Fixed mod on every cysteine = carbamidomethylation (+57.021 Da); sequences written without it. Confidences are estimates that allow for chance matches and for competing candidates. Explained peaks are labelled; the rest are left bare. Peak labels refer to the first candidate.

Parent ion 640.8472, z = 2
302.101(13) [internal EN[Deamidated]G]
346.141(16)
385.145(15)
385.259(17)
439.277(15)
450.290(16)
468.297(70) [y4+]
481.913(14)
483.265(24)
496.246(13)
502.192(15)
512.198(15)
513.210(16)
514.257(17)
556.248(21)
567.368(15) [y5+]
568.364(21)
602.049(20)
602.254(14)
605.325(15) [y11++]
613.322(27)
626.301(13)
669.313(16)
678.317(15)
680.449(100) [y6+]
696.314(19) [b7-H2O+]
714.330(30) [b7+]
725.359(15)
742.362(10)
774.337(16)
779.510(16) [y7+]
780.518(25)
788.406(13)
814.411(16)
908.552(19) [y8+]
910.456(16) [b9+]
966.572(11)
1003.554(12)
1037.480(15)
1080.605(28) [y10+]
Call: AEN[Deamidated]GEVLVPVPR
Match probability: 55%

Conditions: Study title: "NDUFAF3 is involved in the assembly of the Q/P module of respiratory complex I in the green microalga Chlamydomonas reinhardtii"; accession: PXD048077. This one is from Chlamydomonas reinhardtii. The sample: material: purified mitochondria; extract: immunoprecipitation eluate. Protease: trypsin. The instrument used was Q Exactive.